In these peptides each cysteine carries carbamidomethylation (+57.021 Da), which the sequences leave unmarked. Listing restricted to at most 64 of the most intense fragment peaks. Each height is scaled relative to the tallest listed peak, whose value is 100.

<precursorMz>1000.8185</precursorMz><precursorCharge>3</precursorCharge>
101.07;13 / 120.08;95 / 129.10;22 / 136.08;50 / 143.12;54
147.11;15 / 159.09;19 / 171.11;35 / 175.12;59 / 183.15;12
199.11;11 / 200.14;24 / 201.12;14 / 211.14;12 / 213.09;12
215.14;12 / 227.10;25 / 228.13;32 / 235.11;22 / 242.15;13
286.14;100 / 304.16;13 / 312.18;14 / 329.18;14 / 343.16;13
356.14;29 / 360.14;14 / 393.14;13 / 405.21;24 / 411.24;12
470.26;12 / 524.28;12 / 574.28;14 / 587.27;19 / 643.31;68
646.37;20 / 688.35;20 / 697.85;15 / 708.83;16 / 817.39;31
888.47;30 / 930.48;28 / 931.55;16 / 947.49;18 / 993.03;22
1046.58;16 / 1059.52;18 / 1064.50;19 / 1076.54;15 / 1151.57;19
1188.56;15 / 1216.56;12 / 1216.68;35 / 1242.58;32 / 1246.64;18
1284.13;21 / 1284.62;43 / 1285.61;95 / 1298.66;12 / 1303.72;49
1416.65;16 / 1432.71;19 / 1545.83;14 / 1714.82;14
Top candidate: GLDFPAIQHVINYDMPEEIENYVHR with an M+1 precursor 90%
Elemental formula: C135H199N35O41S
Matched intensity: 61%
Cleavages seen: 13 of 24
Protein: Probable ATP-dependent RNA helicase DDX41 (DDX41, Q9UJV9)
Location: 495-519
Taxon: Homo sapiens
Precursor neutral mass: 2999.434 Da (M+1 peak)
Peak labels: 175.12 y1+ +R, 312.18 y2+ +H, 411.24 y3+ +V, 688.35 y5+ +NY, 817.39 y6+ +E, 930.48 y7+ +I, 1059.52 y8+ +E, 1188.56 y9+ +E, 1285.61 y10+ +P, 643.31 y10++, 1416.65 y11+ +M, 708.83 y11++, 1284.13 y21++, 171.11 b2+ +GL, 286.14 b3+ +D, 1714.82 b15+, 143.12 a2+, 199.11 int. PE-CO, 200.14 int. IN-CO, 227.10 int. PE, 228.13 int. IN, 242.15 int. IQ, 356.14 int. PEE, 393.14 int. NYD, 646.37 int. PAIQHV, 101.07 Imm-Q, 120.08 Imm-F, 136.08 Imm-Y, 1284.62 y21++ 13C

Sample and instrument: Sample species: Homo sapiens. Experimental condition: method: strong cation exchange fractionation; extract: strong cation exchange peptide fraction; fraction: SCX fraction X. Peptides were generated by digestion with trypsin. The data were collected using HCD fragmentation.